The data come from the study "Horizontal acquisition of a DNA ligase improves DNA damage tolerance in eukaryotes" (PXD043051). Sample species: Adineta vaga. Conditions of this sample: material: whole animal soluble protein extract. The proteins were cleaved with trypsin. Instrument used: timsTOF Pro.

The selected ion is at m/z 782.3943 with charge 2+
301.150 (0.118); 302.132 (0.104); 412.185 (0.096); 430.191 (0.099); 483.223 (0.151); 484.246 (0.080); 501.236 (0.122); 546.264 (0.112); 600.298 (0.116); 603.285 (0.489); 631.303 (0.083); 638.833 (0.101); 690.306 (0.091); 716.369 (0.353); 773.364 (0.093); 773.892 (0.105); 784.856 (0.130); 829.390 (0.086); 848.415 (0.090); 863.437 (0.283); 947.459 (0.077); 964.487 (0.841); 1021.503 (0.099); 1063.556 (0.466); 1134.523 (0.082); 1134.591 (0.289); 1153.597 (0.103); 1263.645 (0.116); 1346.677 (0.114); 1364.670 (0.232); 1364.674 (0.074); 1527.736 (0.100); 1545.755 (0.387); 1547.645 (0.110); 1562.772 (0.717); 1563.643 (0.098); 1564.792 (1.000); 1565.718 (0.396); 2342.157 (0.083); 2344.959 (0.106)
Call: AQTEAVTFLGNQER (high)
Modifications: none
Molecular formula: C66H106N20O24
Explained intensity: 49%
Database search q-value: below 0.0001
Measured neutral mass: 1562.774 Da
Order not fixed by the main ion series: A1-Q2, N11-R14
Marked peaks: {"546.264": "y4", "603.285": "y5", "716.369": "y6", "863.437": "y7", "964.487": "y8", "1063.556": "y9", "1134.591": "y10", "1263.645": "y11", "1364.674": "y12", "301.150": "b3", "430.191": "b4", "501.236": "b5", "600.298": "b6", "848.415": "b8", "947.459": "y8-17", "1346.677": "y12-18", "412.185": "b4-18", "483.223": "b5-18", "302.132": "TEA internal"}